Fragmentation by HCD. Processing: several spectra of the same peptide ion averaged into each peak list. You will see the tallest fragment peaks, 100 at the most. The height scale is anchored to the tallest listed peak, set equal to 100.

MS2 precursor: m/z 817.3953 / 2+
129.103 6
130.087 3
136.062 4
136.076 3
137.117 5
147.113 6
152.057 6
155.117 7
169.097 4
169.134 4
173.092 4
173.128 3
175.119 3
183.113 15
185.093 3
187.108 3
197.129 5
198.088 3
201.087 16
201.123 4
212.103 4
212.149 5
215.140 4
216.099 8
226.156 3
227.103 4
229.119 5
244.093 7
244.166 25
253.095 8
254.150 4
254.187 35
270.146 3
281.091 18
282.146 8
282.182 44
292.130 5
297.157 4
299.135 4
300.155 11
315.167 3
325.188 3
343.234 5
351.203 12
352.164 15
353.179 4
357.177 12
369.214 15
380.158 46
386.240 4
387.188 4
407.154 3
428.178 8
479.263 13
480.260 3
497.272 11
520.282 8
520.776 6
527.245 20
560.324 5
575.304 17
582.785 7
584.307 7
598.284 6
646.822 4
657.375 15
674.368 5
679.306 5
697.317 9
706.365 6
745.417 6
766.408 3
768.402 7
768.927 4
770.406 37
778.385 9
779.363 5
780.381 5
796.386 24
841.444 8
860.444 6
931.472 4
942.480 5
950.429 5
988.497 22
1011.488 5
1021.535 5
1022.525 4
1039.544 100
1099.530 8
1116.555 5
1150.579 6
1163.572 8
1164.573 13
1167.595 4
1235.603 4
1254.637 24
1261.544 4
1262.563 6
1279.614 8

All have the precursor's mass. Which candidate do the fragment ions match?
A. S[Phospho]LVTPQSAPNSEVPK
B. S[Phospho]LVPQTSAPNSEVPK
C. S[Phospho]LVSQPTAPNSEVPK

Option C.

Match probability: 99%
Fragment matches: y1-H2O at 129.103; y1-NH3 at 130.087; y1 at 147.113; AP internal at 169.097; VP-CO internal at 169.134; TA internal at 173.092; b2-H3PO4 at 183.113; VS internal at 187.108; VP internal at 197.129; SQ-H2O internal at 198.088; EV-CO internal at 201.123; PN internal at 212.103; SQ internal at 216.099; y2-H2O at 226.156; EV internal at 229.119; y2 at 244.166; a2 at 253.095; PTA internal at 270.146; b2 at 281.091; b3-H3PO4 at 282.182; VSQ-H2O internal at 297.157; PNS internal at 299.135; VSQ internal at 315.167; y3 at 343.234; a3 at 352.164; b4-H3PO4 at 369.214; b3 at 380.158; PNSE internal at 428.178; b5-H3PO4 at 497.272; y10(2+) at 520.282; y10(2+) isotope at 520.776; PNSEV internal at 527.245; y11-H2O(2+) at 575.304; y11(2+) at 584.307; b8-H3PO4 at 766.408; parent-H3PO4(2+) at 768.402; y7 at 770.406; y8 at 841.444; y9 at 942.480; y10-H2O at 1021.535; y10-NH3 at 1022.525; y10 at 1039.544; y11-NH3 at 1150.579; y11 at 1167.595; y12 at 1254.637